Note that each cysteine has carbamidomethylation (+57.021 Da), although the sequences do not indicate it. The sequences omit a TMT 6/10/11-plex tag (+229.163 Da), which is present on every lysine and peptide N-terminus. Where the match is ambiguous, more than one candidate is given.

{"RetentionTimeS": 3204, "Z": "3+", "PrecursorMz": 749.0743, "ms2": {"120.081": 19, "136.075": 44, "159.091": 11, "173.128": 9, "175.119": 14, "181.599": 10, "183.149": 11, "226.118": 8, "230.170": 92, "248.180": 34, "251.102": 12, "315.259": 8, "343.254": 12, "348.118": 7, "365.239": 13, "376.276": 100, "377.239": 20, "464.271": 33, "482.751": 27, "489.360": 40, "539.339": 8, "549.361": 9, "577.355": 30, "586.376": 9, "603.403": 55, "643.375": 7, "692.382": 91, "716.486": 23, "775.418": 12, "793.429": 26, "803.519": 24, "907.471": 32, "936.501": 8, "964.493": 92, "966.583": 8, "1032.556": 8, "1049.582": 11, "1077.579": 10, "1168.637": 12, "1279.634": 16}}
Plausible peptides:
  FSIDTNGISDYSLNIK, 99%
Elemental formula: C95[13C]8H163N21[15N]2O32; Monoisotopic mass: 2244.2044 Da; Mass error: -1.5 ppm; Share of listed intensity explained: 82%; Bond coverage: 14 of 15; Protein match: Alpha-1-inhibitor 3 (A1i3, P14046); Protein positions: 405-420; Species: Rattus norvegicus
Fragment ions: y1 376.276 | whole tag 230.170 | b7 964.493 | b4 692.382 | y3 603.403 | imm Y 136.075 | y2 489.360 | b2 464.271 | b6 907.471 | b3 577.355 | b5 793.429 | y5 803.519 | y4 716.486 | b1 377.239 | imm F 120.081 | b10 1279.634 | y8 1168.637 | internal YS 251.102 | b5-18 775.418 | a8 1049.582 | b8 1077.579 | a3 549.361 | y3-17 586.376 | a7 936.501 | y6 966.583

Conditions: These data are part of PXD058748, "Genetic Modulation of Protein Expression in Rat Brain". Organism: Rattus norvegicus. The peptides result from digestion with trypsin. Run on Orbitrap Fusion, fragmented with HCD.